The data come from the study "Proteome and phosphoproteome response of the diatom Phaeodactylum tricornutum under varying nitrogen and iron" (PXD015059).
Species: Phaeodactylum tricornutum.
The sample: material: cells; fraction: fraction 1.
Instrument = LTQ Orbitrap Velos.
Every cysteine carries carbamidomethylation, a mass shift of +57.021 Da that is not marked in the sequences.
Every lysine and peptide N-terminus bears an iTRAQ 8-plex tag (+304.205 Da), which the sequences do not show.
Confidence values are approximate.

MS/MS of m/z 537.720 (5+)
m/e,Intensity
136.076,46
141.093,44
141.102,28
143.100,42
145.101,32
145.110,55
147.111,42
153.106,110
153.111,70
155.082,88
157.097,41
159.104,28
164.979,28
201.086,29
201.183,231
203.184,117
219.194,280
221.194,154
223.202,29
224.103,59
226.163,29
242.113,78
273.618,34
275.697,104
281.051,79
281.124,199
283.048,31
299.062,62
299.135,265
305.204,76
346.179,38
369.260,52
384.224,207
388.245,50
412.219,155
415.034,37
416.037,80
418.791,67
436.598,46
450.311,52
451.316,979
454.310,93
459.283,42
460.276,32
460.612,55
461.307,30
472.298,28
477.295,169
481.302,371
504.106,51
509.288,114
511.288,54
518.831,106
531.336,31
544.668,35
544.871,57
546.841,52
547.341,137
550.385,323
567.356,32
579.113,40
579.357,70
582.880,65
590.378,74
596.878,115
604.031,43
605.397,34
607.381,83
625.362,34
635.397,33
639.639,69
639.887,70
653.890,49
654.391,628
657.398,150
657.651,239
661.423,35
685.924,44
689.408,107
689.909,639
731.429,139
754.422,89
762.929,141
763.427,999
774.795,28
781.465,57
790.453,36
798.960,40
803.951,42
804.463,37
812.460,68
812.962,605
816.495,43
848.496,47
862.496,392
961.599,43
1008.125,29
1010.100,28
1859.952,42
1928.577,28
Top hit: KVAEGVDAM(ox)VVPGSGLVK
Probability: 99%
Calculated mass: 2683.5711 Da
Share of listed intensity explained: 60%
Residues whose order the peaks leave open: P12-L16
Ion assignments:
155.082	int. PG
157.097	int. GV
201.086	int. AE
224.103	int. PGS-H2O
226.163	y1 2+
242.113	int. PGS
275.697	y2 2+
299.135	int. PGSG
346.179	int. M(ox)VV
369.260	b1 2+
412.219	int. PGSGL
418.791	b2 2+
451.316	y1
454.310	b3 2+
472.298	y7-H2O 2+
481.302	y7 2+
511.288	int. PGSGLV
518.831	b4 2+
547.341	b5 2+
550.385	y2
596.878	b6 2+
653.890	y10 2+
654.391	b7 2+
657.398	y11-CH4SO 2+
689.408	y11 2+
689.909	b8 2+
754.422	b9-H2O 2+
763.427	b9 2+
803.951	b10-H2O 2+
804.463	b10-H2O 2+ isotope
812.962	b10 2+
862.496	b11 2+
961.599	y7